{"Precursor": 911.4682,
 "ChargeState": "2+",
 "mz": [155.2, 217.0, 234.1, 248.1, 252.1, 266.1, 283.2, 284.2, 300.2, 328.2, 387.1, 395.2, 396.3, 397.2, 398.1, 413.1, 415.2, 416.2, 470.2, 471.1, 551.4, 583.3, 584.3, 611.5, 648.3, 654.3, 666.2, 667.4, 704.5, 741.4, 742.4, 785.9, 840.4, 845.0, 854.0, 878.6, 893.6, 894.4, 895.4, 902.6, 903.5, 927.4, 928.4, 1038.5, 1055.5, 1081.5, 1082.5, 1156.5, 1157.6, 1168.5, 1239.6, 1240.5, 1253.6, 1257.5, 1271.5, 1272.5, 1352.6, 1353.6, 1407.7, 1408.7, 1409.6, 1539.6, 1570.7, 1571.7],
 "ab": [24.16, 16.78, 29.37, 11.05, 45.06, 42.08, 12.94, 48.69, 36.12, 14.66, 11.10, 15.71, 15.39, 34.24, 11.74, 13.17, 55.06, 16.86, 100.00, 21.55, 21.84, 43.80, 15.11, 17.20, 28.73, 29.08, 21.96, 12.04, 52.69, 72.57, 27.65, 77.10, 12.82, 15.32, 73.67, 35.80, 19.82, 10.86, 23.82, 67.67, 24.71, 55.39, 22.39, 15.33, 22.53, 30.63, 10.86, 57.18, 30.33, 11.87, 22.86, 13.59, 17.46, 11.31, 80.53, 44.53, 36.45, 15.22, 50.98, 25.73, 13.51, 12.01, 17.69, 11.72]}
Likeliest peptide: DK(+8)YK(+8)DTQSVSAIGEEK(+8), probability 99%
Modified residues: a heavy SILAC label on K2, a heavy SILAC label on K4 and a heavy SILAC label on K16
Mass error: +0.0 ppm
Protein: RNA-binding protein 28 (RBM28, Q9NW13)
Residues: 193-208
Protein's organism: Homo sapiens
Observed mass: 1820.922 Da
Order taken from the database: none
Peak identities: 155.2 y1, 234.1 b2-H2O, 252.1 b2, 266.1 y2-H2O, 284.2 y2, 387.1 a3, 395.2 y3-H2O, 397.2 b3-H2O, 413.1 y3, 415.2 b3, 416.2 b3 isotope, 470.2 y4, 471.1 y4 isotope, 551.4 b4, 583.3 y5, 584.3 y5 isotope, 648.3 b5-H2O, 654.3 y6, 666.2 b5, 667.4 b5 isotope, 704.5 y13++, 741.4 y7, 742.4 y7 isotope, 785.9 y14++, 840.4 y8, 845.0 y15-H2O++, 854.0 y15++, 895.4 b7, 902.6 precursor-H2O++, 927.4 y9, 928.4 y9 isotope, 1038.5 y10-NH3, 1055.5 y10, 1081.5 b9, 1082.5 b9 isotope, 1156.5 y11, 1157.6 y11 isotope, 1168.5 b10, 1239.6 b11, 1240.5 b11 isotope, 1253.6 y12-H2O, 1271.5 y12, 1272.5 y12 isotope, 1352.6 b12, 1353.6 b12 isotope, 1407.7 y13, 1408.7 y13 isotope, 1570.7 y14, 1571.7 y14 isotope

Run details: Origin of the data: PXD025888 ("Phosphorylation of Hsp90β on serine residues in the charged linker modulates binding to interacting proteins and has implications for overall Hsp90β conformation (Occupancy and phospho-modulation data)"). Sample: Homo sapiens. Acquisition instrument: Orbitrap Fusion. Expect fragment mass errors of up to 0.5 m/z.